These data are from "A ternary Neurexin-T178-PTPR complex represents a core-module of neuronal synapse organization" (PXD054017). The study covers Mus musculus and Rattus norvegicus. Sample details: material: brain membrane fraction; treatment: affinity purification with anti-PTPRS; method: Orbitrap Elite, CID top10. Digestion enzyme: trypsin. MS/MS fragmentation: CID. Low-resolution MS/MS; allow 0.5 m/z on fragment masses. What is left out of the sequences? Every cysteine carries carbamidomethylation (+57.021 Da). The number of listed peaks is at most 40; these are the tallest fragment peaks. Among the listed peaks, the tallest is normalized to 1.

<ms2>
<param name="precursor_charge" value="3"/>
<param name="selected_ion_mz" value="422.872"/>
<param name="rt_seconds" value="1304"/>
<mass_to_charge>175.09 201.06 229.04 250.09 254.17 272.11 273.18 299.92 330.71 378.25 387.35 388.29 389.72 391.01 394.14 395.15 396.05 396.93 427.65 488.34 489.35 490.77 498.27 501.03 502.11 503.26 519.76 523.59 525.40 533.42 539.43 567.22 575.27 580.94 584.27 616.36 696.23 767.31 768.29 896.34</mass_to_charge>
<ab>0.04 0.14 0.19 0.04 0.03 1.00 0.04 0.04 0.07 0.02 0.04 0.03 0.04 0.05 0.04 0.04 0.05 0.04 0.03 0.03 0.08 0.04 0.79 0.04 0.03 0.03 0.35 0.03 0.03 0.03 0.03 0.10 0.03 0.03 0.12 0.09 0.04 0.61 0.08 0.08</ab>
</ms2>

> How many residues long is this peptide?
Number of residues: 11.

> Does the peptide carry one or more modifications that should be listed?
No, nothing to report.

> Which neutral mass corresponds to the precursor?
First m/z − 1.00728, then × 3: 1265.594 Da.

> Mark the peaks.
y2 or a3 272.11
b9++ 498.27
y9++ 519.76
b2 229.04
a2 201.06
y10++ 584.27
y1 175.09
y10-H2O++ 575.27
y2-H2O 254.17

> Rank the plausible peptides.
VEAENTHVDPR [confident, 99%]

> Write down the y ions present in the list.
y1, y9 and y10.

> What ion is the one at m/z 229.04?
That peak, m/z 229.04, is b2: the first 2 residues (VE), charge 1+.

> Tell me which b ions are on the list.
b2 and b9.

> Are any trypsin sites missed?
No site was missed.